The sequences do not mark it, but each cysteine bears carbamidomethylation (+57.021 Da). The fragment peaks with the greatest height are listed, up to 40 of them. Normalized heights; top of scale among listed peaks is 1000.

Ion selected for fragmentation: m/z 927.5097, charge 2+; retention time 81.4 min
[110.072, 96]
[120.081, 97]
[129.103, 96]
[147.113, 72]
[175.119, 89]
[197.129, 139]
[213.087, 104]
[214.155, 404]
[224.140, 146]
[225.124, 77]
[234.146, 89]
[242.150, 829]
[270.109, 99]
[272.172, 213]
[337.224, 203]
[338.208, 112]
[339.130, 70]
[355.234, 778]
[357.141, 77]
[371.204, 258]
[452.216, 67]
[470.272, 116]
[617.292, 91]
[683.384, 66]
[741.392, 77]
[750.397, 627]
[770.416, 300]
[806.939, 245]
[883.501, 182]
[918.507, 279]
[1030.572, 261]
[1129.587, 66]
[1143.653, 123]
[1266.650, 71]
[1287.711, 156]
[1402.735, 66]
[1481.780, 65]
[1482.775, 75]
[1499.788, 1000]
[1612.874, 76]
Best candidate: QLLPDGSLFISNVVHSK
Probability correct: 99%
Also possible: none
Mods: none; Error: +0.1 ppm; Source protein: Neogenin (NEO1, Q92859); Species: Homo sapiens
What each peak is: [(1499.788, "y(14)"), (242.150, "b(2)"), (355.234, "b(3)"), (750.397, "y(14)++"), (214.155, "a(2)"), (770.416, "y(7)"), (918.507, "p-H2O++"), (1030.572, "y(9)"), (371.204, "y(3)"), (806.939, "y(15)++"), (337.224, "b(3)-H2O"), (883.501, "y(8)"), (1287.711, "y(12)"), (224.140, "b(2)-H2O"), (1143.653, "y(10)"), (470.272, "y(4)"), (338.208, "b(3)-NH3"), (213.087, "PD internal"), (270.109, "PDG internal"), (120.081, "imm F"), (129.103, "y(1)-H2O"), (110.072, "imm H"), (617.292, "PDGSLF internal"), (234.146, "y(2)"), (225.124, "b(2)-NH3"), (357.141, "PDGS internal"), (741.392, "y(14)-H2O++"), (1612.874, "y(15)"), (1482.775, "y(14)-H2O isotope"), (147.113, "y(1)"), (683.384, "y(6)"), (1402.735, "y(13)"), (1481.780, "y(14)-H2O")]

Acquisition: Source species: Homo sapiens. Digest: trypsin. The fragments were produced by HCD.